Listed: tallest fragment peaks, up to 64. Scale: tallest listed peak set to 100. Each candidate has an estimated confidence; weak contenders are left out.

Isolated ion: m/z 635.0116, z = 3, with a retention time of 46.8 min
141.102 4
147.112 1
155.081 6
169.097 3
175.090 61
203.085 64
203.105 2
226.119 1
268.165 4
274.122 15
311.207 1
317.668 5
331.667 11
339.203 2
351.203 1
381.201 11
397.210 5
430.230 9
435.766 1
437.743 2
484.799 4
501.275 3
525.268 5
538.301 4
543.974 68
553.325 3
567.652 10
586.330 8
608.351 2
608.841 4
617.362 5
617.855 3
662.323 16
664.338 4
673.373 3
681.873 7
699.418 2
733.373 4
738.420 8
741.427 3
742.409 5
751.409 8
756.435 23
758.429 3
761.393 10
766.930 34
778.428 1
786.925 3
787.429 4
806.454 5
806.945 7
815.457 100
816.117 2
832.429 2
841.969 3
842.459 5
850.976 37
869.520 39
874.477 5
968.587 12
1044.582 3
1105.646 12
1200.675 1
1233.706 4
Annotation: 147.112: y1; 430.230: y4; 586.330: y5; 699.418: y6; 756.435: y7; 869.520: y8; 968.587: y9; 484.799: y9(2+); 1105.646: y10; 553.325: y10(2+); 1233.706: y11; 617.362: y11(2+); 681.873: y12(2+); 738.420: y13(2+); 766.930: y14(2+); 815.457: y15(2+); 543.974: y15(3+); 850.976: y16(2+); 567.652: y16(3+); 203.085: b2; 274.122: b3; 608.351: y11-H2O(2+); 608.841: y11-NH3(2+); 806.454: y15-H2O(2+); 806.945: y15-NH3(2+); 841.969: y16-H2O(2+); 842.459: y16-NH3(2+); 175.090: a2; 141.102: int. AP-CO; 155.081: int. PG; 169.097: int. AP; 226.119: int. APG; 268.165: int. PGL; 339.203: int. APGL; 397.210: int. PGLE; 525.268: int. PGLEQ; 662.323: int. PGLEQH
Assignment: AMAPGLEQHVIGIRPGEK (very high, 99%)
Molecular formula: C83H139N25O24S
Calculated mass: 1902.0146 Da
Share of listed intensity explained: 85%
Cleavages seen: 14 of 17
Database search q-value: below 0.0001
Protein's organism: Paracoccus denitrificans
Precursor neutral mass: 1902.013 Da

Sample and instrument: Biological source: Paracoccus denitrificans SD1. Experimental condition: material: cells. Digestion: trypsin. Fragmentation was carried out by HCD, with Orbitrap Exploris 480 as the instrument.